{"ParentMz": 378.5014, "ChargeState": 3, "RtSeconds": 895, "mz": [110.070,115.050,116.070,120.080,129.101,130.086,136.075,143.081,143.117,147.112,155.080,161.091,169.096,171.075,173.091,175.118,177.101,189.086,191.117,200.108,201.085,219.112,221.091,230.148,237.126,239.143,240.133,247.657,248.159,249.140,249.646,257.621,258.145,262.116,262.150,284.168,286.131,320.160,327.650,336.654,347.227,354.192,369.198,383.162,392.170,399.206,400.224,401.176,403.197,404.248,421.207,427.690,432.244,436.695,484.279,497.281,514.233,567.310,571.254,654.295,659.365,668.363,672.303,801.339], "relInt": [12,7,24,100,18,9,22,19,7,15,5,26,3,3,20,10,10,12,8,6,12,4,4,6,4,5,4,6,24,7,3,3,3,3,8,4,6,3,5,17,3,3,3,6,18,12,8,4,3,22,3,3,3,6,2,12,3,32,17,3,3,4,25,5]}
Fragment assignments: {"175.118": "y1", "262.150": "y2", "399.206": "y3", "200.108": "y3^2", "514.233": "y4", "257.621": "y4^2", "571.254": "y5", "286.131": "y5^2", "672.303": "y6", "336.654": "y6^2", "801.339": "y7", "401.176": "y7^2", "436.695": "y8^2", "115.050": "b2", "262.116": "b3", "654.295": "y6-H2O", "327.650": "y6-H2O^2", "392.170": "y7-H2O^2", "427.690": "y8-H2O^2", "173.091": "int. AE-CO", "191.117": "int. FA-CO", "201.085": "int. AE", "219.112": "int. FA", "110.070": "imm. H", "120.080": "imm. F"}
Match: GGFAETGDHSR
How sure: 99%
Modifications: none
Matched intensity: 47%
Bonds covered: 9 of 10
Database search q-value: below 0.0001
Protein match: G patch domain-containing protein 2 (GPATCH2, Q9NW75)
Taxon: Homo sapiens

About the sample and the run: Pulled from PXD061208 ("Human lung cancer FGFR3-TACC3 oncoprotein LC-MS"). The sample was obtained from Homo sapiens. Recorded for this sample: strain: A549; material: cell lysate immunoprecipitate; extract: anti-FLAG immunoprecipitation. Protease: trypsin. For these measurements the instrument was Orbitrap Exploris 480 and fragmentation was done by HCD.